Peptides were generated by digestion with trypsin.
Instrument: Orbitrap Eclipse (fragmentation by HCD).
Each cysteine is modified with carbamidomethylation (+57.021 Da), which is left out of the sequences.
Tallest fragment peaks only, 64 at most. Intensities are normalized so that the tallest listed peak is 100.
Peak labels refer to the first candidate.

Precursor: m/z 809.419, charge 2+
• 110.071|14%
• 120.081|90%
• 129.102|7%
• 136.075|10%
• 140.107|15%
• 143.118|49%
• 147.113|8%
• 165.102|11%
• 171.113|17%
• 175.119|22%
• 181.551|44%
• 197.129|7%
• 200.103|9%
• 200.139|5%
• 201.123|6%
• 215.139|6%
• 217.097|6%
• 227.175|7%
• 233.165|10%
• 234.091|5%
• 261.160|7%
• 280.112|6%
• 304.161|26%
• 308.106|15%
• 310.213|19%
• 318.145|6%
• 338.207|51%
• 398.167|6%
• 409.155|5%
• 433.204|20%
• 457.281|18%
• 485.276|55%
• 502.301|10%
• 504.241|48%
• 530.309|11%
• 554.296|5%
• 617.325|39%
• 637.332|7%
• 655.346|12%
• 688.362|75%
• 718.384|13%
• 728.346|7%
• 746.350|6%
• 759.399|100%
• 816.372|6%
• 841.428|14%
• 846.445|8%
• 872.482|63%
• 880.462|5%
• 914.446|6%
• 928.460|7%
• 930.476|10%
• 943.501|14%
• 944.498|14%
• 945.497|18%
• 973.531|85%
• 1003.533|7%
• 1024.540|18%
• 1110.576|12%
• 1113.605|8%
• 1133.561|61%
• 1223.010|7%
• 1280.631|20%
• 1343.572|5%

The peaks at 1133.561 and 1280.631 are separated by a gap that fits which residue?
The match is phenylalanine (F): gap 147.070, residue mass 147.068.

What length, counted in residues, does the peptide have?
Residue count: 14.

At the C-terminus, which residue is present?
Arginine [R].

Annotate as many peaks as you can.
175.119 y1+ | 304.161 y2+ | 433.204 y3+ | 504.241 y4+ | 617.325 y5+ | 688.362 y6+ | 759.399 y7+ | 872.482 y8+ | 973.531 y9+ | 1133.561 y10+ | 1280.631 y11+ | 338.207 b3+ | 485.276 b4+ | 746.350 b6+ | 930.476 b8+ | 728.346 b6-H2O+ | 841.428 b7-H2O+ | 197.129 a2+ | 310.213 a3+ | 457.281 a4+ | 215.139 internal TL | 227.175 internal LI | 233.165 internal IF-CO | 261.160 internal IF | 280.112 internal FC-CO | 308.106 internal FC | 409.155 internal FCT | 120.081 immonium F

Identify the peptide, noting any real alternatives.
(pyro)-QLIFCTLAALAEER (secure)

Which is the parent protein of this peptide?
tRNA (guanine(27)-N(2))-dimethyltransferase (TRMT1L, Q7Z2T5, Homo sapiens), residues 261 to 274.